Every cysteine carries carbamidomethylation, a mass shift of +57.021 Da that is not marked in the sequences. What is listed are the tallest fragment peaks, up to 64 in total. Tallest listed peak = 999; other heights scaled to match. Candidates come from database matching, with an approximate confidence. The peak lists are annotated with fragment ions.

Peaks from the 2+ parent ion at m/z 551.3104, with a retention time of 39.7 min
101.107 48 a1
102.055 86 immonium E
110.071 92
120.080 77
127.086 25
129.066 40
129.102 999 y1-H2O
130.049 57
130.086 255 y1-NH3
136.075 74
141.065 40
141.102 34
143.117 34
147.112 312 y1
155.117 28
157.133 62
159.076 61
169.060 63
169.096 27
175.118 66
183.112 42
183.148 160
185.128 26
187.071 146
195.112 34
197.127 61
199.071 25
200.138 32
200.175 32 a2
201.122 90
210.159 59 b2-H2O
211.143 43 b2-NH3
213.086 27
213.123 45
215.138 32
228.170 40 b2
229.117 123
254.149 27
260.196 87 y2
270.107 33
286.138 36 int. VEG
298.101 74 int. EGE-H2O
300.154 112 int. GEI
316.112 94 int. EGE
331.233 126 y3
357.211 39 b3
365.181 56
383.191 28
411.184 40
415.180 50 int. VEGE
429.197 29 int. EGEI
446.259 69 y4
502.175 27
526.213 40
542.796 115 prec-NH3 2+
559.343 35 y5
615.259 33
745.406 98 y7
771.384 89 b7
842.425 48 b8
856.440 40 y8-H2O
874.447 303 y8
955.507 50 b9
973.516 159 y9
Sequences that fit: {"KVEGEIDALK": "99%"}
Chemical formula: C48H84N12O17
Calculated monoisotopic mass: 1100.6077 Da
Share of listed intensity explained: 65%
Bond coverage: 8 of 9
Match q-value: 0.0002
Observed mass: 1100.606 Da
Order not fixed by the main ion series: G4-E5

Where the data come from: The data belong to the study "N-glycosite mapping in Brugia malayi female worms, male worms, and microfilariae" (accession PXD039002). The sample was sourced from Brugia malayi. Proteins were subjected to digestion with trypsin. MS instrument: Q Exactive | fragmentation: HCD.